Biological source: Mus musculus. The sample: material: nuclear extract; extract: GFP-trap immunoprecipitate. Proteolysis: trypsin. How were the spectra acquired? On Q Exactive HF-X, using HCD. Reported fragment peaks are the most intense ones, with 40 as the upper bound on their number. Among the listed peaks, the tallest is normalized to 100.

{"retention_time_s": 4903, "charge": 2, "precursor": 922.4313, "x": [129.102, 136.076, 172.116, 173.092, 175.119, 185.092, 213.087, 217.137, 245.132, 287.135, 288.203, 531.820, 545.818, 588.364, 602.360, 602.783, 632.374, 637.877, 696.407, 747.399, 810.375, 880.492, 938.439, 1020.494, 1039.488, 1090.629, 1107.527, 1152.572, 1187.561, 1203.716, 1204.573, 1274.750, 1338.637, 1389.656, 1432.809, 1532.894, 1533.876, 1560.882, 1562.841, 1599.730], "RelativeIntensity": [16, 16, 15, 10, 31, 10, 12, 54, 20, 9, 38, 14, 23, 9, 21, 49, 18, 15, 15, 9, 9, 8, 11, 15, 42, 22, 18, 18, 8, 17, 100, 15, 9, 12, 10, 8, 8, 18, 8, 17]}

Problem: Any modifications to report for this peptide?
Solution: No, there is none to report.

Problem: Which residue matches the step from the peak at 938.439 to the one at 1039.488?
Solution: The distance between the peaks is 101.049, which fits the residue mass of threonine (T), 101.048.

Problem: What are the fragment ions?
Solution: a2 = 217.14, y8 = 1039.49, y2 = 288.20, y1 = 175.12, b2 = 245.13, y9 = 1152.57, y14 = 1599.73, y7 = 938.44, y6 = 810.38, y11 = 1338.64

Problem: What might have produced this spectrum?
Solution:
#1 MISSSDAITQEFMDLR: 99%

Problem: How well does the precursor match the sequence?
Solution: The mass error is -0.6 ppm, as the calculated m/z is 922.4319.